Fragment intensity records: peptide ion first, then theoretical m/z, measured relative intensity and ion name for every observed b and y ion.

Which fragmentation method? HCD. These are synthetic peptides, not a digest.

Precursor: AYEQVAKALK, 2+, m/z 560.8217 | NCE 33
147.113, 1.000 y1
235.108, 0.250 b2
260.197, 0.100 y2
331.234, 0.080 y3
443.771, 0.110 y8 2+
459.329, 0.110 y4
525.303, 0.160 y9 2+
530.366, 0.210 y5
629.434, 0.210 y6
757.493, 0.170 y7
861.446, 0.140 b8
886.536, 0.410 y8

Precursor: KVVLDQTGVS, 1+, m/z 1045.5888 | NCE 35
205.118, 0.031 y2
228.171, 0.281 b2
327.239, 0.703 b3
363.187, 0.125 y4
440.323, 0.875 b4
491.246, 0.109 y5
555.350, 1.000 b5
683.409, 0.375 b6
719.357, 0.047 y7
784.456, 0.344 b7
818.425, 0.031 y8
841.478, 0.391 b8
940.546, 0.578 b9

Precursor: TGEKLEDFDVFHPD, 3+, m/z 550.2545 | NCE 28
134.045, 0.310 y1
159.076, 0.200 b2
231.098, 0.810 y2
288.119, 0.090 b3
307.650, 0.140 y5 2+
329.674, 0.040 b6 2+
368.156, 0.230 y3
387.187, 0.360 b7 2+
416.214, 0.090 b4
438.698, 0.090 y7 2+
460.722, 0.070 b8 2+
515.225, 0.800 y4
518.235, 0.320 b9 2+
529.298, 0.110 b5
614.293, 0.650 y5
658.341, 0.170 b6
681.322, 0.090 y11 2+
729.320, 1.000 y6
745.844, 0.190 y12 2+
773.368, 0.940 b7
774.354, 0.610 y13 2+
876.389, 0.120 y7
920.436, 0.120 b8
991.416, 0.080 y8
1035.463, 0.460 b9

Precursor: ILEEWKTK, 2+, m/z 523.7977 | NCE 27
147.113, 0.030 y1
227.175, 0.360 b2
248.160, 0.050 y2
356.218, 0.050 b3
376.255, 0.040 y3
410.714, 0.070 y6 2+
467.256, 0.290 y7 2+
485.261, 0.030 b4
562.335, 0.130 y4
671.340, 0.020 b5
691.377, 0.180 y5
820.420, 1.000 y6
900.483, 0.020 b7
933.504, 0.300 y7

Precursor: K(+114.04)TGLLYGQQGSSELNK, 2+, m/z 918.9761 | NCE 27
147.113, 0.060 y1
261.156, 0.250 y2
344.193, 0.270 b2
374.240, 0.160 y3
401.214, 0.080 b3
503.282, 0.060 y4
514.298, 0.350 b4
590.314, 0.140 y5
627.382, 0.510 b5
677.346, 0.120 y6
734.368, 0.350 y7
790.446, 0.460 b6
797.907, 0.030 y15 2+
845.923, 0.030 b15 2+
847.467, 0.060 b7
862.427, 0.310 y8
975.526, 0.140 b8
990.485, 0.120 y9
1047.506, 0.940 y10
1103.584, 0.130 b9
1160.606, 0.040 b10
1210.570, 1.000 y11
1247.638, 0.050 b11
1323.654, 0.620 y12
1436.738, 0.080 y13
1463.713, 0.070 b13
1493.759, 0.540 y14
1576.797, 0.090 b14
1594.807, 0.130 y15

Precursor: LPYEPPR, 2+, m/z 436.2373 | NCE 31
175.119, 0.090 y1
211.144, 0.090 b2
369.224, 0.940 y3
374.207, 0.040 b3
379.695, 0.820 y6 2+
498.267, 0.450 y4
661.330, 1.000 y5
758.383, 0.370 y6

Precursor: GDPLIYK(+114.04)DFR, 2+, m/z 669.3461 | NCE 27
173.056, 0.020 b2
175.119, 0.040 y1
270.108, 0.170 b3
322.187, 0.240 y2
383.193, 0.250 b4
437.214, 0.070 y3
451.243, 0.010 b7 2+
478.253, 0.040 y6 2+
496.277, 0.240 b5
534.795, 0.010 y7 2+
583.322, 1.000 y8 2+
640.835, 0.020 y9 2+
659.340, 0.040 b6
679.352, 0.180 y4
842.416, 0.920 y5
901.478, 0.020 b7
955.500, 0.600 y6
1016.505, 0.030 b8
1068.584, 0.150 y7
1165.636, 0.050 y8

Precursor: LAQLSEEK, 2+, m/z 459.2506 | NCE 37
147.113, 0.280 y1
185.128, 0.460 b2
246.619, 0.020 y4 2+
276.155, 0.650 y2
313.187, 0.260 b3
405.198, 0.190 y3
492.230, 1.000 y4
605.314, 0.590 y5
733.373, 0.200 y6
804.410, 0.400 y7

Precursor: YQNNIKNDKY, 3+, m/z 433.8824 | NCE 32
182.081, 1.000 y1
292.129, 0.310 b2
310.176, 0.552 y2
334.174, 0.092 y5 2+
390.716, 0.103 y6 2+
406.172, 0.138 b3
425.203, 0.712 y3
447.738, 0.126 y7 2+
504.759, 0.299 y8 2+
520.215, 0.172 b4
539.246, 0.609 y4
559.783, 0.517 b9 2+
568.788, 0.253 y9 2+
667.341, 0.931 y5
780.425, 0.264 y6
894.468, 0.149 y7
1008.511, 0.115 y8

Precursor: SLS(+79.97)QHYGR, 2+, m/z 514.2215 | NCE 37
175.119, 0.310 y1
201.123, 0.210 b2
232.140, 0.370 y2
266.635, 0.280 y4 2+
395.204, 1.000 y3
532.263, 0.980 y4
660.321, 0.560 y5

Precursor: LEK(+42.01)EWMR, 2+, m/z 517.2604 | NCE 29
175.119, 0.130 y1
243.134, 0.270 b2
306.159, 0.150 y2
396.197, 0.260 y5 2+
413.239, 0.140 b3
460.718, 0.070 y6 2+
492.239, 0.360 y3
542.282, 0.040 b4
621.281, 0.500 y4
791.387, 1.000 y5
920.429, 0.350 y6

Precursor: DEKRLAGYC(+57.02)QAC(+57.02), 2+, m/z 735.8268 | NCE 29
179.048, 1.000 y1
245.077, 0.060 b2
250.086, 0.460 y2
378.144, 0.110 y3
467.243, 0.020 b8 2+
529.273, 0.110 b4
538.175, 0.160 y4
547.258, 0.130 b9 2+
611.288, 0.450 b10 2+
613.792, 0.170 y10 2+
642.357, 0.100 b5
646.806, 0.480 b11 2+
678.313, 0.160 y11 2+
701.238, 0.020 y5
713.394, 0.280 b6
758.260, 0.040 y6
770.416, 0.110 b7
829.297, 0.020 y7
933.479, 0.240 b8
942.381, 0.020 y8
1093.510, 0.090 b9
1098.482, 0.050 y9
1221.568, 0.160 b10
1226.577, 0.020 y10
1292.605, 0.170 b11